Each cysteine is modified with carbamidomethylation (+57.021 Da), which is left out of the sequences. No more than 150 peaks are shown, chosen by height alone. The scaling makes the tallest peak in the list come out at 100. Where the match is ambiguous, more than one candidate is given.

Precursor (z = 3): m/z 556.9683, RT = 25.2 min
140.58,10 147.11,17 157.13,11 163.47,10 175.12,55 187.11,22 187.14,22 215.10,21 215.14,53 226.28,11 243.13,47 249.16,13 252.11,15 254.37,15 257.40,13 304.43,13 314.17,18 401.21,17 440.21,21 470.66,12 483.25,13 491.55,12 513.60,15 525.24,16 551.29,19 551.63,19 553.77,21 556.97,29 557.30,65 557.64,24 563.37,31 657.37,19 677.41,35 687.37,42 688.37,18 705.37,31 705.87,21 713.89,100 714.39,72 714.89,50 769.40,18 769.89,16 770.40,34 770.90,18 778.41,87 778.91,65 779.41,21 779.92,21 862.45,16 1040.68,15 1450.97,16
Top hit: IENHRDNLNFLKR [secure, 99%]
Modified residues: none
Molecular formula: C72H117N25O21
Precursor error: -1.5 ppm
Bonds covered: 6 of 12
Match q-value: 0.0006
Protein match: Magnesium transport protein CorA (corA, A5FE26)
Protein positions: 212-224
Observed mass: 1667.883 Da
Annotation:
- 175.12: y1
- 563.37: y4
- 677.41: y5
- 713.89: y11^2+
- 778.41: y12^2+
- 243.13: b2
- 440.21: b7^2+
- 553.77: b9^2+
- 705.37: y11-NH3^2+
- 769.40: y12-H2O^2+
- 769.89: y12-NH3^2+
- 215.14: a2
- 551.29: prec-NH3^3+
- 556.97: prec^3+
- 252.11: internal-NH
- 551.63: prec-NH3^3+ M+1
- 705.87: y11-NH3^2+ M+1
- 714.39: y11^2+ M+1
- 714.89: y11^2+ M+2
- 778.91: y12^2+ M+1
- 779.41: y12^2+ M+2
- 779.92: y12^2+ M+3

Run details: Sample species: Flavobacterium johnsoniae UW101. Recorded for this sample: strain: UW101; extract: SDS-PAGE gel bands, trypsin digest. The digestion used trypsin. Acquisition instrument: Orbitrap Fusion Lumos.